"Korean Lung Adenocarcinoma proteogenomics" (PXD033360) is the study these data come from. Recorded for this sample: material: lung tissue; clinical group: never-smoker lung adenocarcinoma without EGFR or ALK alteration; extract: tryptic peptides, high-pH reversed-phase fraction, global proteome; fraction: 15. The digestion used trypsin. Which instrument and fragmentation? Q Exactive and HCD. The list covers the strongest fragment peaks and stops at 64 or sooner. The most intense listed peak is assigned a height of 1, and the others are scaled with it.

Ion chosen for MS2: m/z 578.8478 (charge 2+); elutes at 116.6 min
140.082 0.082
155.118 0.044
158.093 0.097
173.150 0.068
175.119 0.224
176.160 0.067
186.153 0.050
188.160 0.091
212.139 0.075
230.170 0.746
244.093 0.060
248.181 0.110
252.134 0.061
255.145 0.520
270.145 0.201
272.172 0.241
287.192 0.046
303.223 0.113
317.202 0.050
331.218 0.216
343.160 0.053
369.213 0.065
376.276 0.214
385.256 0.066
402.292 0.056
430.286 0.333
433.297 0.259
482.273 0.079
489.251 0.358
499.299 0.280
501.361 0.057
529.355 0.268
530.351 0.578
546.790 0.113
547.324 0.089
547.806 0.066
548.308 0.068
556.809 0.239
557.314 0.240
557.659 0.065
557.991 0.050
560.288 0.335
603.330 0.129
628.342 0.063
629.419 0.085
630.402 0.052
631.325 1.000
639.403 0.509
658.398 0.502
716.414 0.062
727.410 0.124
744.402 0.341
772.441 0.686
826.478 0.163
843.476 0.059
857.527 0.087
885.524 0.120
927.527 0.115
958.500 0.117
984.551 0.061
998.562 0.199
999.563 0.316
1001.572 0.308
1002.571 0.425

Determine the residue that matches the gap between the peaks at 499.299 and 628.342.
Gap of 129.043 observed, consistent with residue mass 129.043 for glutamate (E).

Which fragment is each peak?
175.119 [y1+], 272.172 [y2+], 385.256 [y3+], 499.299 [y4+], 628.342 [y5+], 727.410 [y6+], 826.478 [y7+], 331.218 [b1+], 430.286 [b2+], 529.355 [b3+], 658.398 [b4+], 772.441 [b5+], 885.524 [b6+], 158.093 [y1-NH3+], 255.145 [y2-NH3+], 482.273 [y4-NH3+], 303.223 [a1+], 402.292 [a2+], 501.361 [a3+], 630.402 [a4+], 857.527 [a6+], 343.160 [internal VEN], 230.170 [tag ion]

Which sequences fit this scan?
1. (+229.16)-TVVENLPR: 99%

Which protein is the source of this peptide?
E3 ubiquitin-protein ligase RNF181 (RNF181, Q9P0P0), residues 57 to 64.

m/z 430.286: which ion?
m/z 430.286 is due to b2+, that is, the first 2 residues (TV), charge 1+.

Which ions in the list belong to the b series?
b1, b2, b3, b4, b5 and b6.

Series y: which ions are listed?
y1, y2, y3, y4, y5, y6 and y7.